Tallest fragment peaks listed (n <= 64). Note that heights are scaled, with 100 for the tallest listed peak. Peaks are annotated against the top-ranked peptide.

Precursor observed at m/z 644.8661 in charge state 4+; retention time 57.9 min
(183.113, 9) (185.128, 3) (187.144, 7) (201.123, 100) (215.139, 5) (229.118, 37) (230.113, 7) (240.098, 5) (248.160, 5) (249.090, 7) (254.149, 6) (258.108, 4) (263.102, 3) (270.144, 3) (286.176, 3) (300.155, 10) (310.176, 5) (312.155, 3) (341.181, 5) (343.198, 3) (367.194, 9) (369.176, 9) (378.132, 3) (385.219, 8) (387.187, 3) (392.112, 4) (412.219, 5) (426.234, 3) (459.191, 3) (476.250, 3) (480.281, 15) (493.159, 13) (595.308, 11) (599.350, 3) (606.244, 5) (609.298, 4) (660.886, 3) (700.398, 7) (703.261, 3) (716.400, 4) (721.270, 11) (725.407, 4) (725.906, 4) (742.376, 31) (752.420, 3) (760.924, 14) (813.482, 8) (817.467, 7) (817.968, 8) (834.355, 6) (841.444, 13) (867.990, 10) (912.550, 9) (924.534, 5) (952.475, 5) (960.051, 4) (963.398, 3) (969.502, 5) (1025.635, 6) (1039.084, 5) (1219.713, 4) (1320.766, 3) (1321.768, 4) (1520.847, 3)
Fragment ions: 248.160 y2 +TK | 385.219 y3 +H | 599.350 y5 +TL | 700.398 y6 +T | 813.482 y7 +L | 912.550 y8 +V | 1025.635 y9 +L | 1219.713 y11 +GH | 1320.766 y12 +T | 660.886 y12^2 | 725.407 y13^2 +E | 1520.847 y14 +A | 760.924 y14^2 | 817.467 y15^2 +L | 867.990 y16^2 +T | 924.534 y17^2 +L | 960.051 y18^2 +A | 1039.084 y20^2 +SA | 229.118 b2 +DL | 300.155 b3 +A | 387.187 b4 +S | 716.400 y13-H2O^2 | 369.176 b4-H2O | 201.123 a2 | 185.128 int(LA) | 187.144 int(LT-CO) | 215.139 int(LT) | 230.113 int(SAA) | 286.176 int(ALT) | 343.198 int(ISAA) | 725.906 y13^2 13C | 817.968 y15^2 13C | 1321.768 y12 13C
Rank 1: DLASISAALTLAETGHLVLTTLHTK
Estimated probability: 0.99
Formula: C114H194N30O37
Monoisotopic mass: 2575.4221 Da
Bonds covered: 19 of 24
Measured neutral mass: 2575.435 Da
Order taken from the database: D1-L2, S6-A7, G15-H16, T21-L22, T24-K25

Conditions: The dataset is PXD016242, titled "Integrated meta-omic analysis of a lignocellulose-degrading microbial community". Cells separated from substrate by centrifugation, bead-beating lysis, SDS-PAGE with each lane cut into 16 slices, in-gel trypsin digestion, C18 desalting; nanoLC-MS/MS on Q Exactive, 90 min gradient, data-dependent top-10, label-free quantification. Sample details: organism: SEM1b microbial consortium (Ruminiclostridium thermocellum, Coprothermobacter proteolyticus, Methanothermobacter thermautotrophicus and others); material: cells from culture; medium: spruce cellulose medium; time: 13 h. enzyme=trypsin. Recorded with HCD fragmentation (instrument: Q Exactive).